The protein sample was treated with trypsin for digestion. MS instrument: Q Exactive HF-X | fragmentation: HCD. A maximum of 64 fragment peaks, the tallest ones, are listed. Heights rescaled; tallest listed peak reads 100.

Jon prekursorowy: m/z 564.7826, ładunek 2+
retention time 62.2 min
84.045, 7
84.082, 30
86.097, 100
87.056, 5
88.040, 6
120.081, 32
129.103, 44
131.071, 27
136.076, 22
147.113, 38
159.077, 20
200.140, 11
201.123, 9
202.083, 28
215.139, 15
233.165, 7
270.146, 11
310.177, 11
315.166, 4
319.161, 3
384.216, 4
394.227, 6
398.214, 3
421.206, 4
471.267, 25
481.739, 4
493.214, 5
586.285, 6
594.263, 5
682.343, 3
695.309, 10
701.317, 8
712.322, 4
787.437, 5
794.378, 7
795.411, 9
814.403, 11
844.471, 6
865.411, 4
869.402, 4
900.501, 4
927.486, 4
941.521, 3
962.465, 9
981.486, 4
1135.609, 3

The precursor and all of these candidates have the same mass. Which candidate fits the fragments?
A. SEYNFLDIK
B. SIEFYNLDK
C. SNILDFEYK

C
The matched b and y ions number 1 for A, 2 for B and 8 for C.

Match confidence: confident
Annotation: 84.045: immonium E-H2O | 84.082: immonium K-NH3 | 86.097: immonium L/I | 87.056: immonium N | 88.040: immonium D | 120.081: immonium F | 129.103: y1-H2O | 136.076: immonium Y | 147.113: y1 | 202.083: b2 | 310.177: y2 | 315.166: b3 | 421.206: y3-H2O | 586.285: y4 | 701.317: y5 | 814.403: y6 | 927.486: y7